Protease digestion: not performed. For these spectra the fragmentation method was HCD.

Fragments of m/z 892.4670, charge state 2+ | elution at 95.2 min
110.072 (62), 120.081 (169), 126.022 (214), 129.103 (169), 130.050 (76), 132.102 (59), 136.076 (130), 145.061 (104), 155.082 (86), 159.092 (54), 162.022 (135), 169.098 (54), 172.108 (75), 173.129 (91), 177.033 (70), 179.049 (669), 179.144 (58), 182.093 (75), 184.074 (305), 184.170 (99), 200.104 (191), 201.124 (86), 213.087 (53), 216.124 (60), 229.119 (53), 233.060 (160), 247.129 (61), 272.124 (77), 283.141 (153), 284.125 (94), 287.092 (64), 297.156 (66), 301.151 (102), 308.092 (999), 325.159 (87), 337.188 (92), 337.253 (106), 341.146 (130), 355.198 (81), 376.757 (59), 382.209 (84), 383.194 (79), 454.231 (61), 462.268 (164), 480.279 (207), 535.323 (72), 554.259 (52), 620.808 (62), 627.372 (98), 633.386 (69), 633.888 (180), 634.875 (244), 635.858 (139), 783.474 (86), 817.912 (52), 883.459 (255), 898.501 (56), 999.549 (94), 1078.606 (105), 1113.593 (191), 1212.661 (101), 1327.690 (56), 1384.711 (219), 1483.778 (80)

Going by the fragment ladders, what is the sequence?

Precursor record: m/z 892.4670 | charge 2+ | neutral mass 1782.919 Da.

Take water plus a proton (19.018) as the start and read the y series from the C-terminus:
y1 132.102: +113.084 = L/I
y2 247.129: +115.027 = D
y? 627.372: +380.243 = unidentified residues
y? 783.474: +156.102 = R
y? 898.501: +115.027 = D
y? 999.549: +101.048 = T
y? 1113.593: +114.044 = N
y? 1212.661: +99.068 = V
y? 1327.690: +115.029 = D
y? 1384.711: +57.021 = G
y? 1483.778: +99.067 = V
End of the y ladder to MH+: 300.15 = unidentified residues

With a proton (1.007) as the starting point, the b ladder from the N-terminus reads:
b2 200.104: +199.097 = a gap consistent with A + Q
b3 301.151: +101.047 = T

From these steps alone: (199.097 Da)TVGDVNTDR(380.243 Da)DL. I and L are not distinguished.

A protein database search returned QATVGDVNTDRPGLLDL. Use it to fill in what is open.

QA accounts for the 199.097 gap (calc. 199.096).
PGLL accounts for the 380.243 gap (calc. 380.242).
The peptide's calculated mass is 1782.911 Da.

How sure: firm
Marked peaks: 132.102 [y1] | 247.129 [y2] | 627.372 [y6] | 783.474 [y7] | 898.501 [y8] | 999.549 [y9] | 1113.593 [y10] | 1212.661 [y11] | 1327.690 [y12] | 1384.711 [y13] | 1483.778 [y14] | 200.104 [b2] | 301.151 [b3] | 229.119 [y2-H2O] | 182.093 [b2-H2O] | 283.141 [b3-H2O] | 284.125 [b3-NH3] | 382.209 [b4-H2O] | 383.194 [b4-NH3] | 554.259 [b6-H2O] | 817.912 [b16-H2O²⁺] | 172.108 [a2] | 883.459 [parent-H2O²⁺] | 272.124 [int(VGD)]